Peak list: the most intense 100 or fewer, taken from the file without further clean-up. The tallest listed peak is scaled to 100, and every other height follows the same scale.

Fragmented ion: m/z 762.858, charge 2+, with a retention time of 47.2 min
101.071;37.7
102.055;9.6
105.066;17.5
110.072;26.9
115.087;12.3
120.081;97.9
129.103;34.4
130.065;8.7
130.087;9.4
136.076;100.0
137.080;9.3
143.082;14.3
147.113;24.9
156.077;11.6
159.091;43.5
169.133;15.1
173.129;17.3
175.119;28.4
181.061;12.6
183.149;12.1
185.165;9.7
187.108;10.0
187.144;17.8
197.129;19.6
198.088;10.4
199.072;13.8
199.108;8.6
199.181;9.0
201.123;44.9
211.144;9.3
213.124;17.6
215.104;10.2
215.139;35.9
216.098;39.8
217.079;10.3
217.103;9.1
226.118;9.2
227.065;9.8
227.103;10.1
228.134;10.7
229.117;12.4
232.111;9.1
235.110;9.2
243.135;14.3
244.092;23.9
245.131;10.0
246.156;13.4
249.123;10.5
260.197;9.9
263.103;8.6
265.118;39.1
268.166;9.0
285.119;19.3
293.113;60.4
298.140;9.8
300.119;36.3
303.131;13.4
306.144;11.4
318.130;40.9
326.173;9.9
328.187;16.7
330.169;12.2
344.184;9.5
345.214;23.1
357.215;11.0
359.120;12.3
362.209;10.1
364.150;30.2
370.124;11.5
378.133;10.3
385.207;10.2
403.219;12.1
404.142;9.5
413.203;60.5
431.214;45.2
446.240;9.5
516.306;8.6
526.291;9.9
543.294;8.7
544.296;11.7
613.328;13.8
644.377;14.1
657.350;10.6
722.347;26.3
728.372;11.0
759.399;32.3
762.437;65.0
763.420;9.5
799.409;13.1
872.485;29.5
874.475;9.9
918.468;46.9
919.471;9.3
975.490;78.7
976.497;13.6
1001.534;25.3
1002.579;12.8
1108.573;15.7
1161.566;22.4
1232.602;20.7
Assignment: YEAWGPVFEAEAR
How sure: 99%
PTMs: none
Formula: C71H97N17O21
Bond coverage: 8 of 12
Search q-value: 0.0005
Species: Saccharomyces cerevisiae
Precursor neutral mass: 1523.701 Da
Stretches of unproven order: Y1-E2, P6-V7, F8-E9, A10-E11
Matched peaks: 175.119 is y1, 246.156 is y2, 446.240 is y4, 722.347 is y6, 918.468 is y8, 975.490 is y9, 1161.566 is y10, 1232.602 is y11, 293.113 is b2, 364.150 is b3, 265.118 is a2, 102.055 is immonium E, 120.081 is immonium F, 136.076 is immonium Y, 159.091 is immonium W, 137.080 is immonium Y M+1, 919.471 is y8 M+1, 976.497 is y9 M+1

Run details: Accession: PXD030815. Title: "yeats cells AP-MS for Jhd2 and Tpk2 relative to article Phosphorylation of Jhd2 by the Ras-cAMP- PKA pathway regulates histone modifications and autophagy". The origin of the sample is Saccharomyces cerevisiae. Recorded for this sample: material: affinity-purified protein complexes from cell lysate; medium: YPD rich medium; time: grown to OD600 1.0; extract: anti-FLAG or IgG bead affinity purification, on-bead trypsin digest. Digested with trypsin. Run on Q Exactive HF, fragmented with HCD.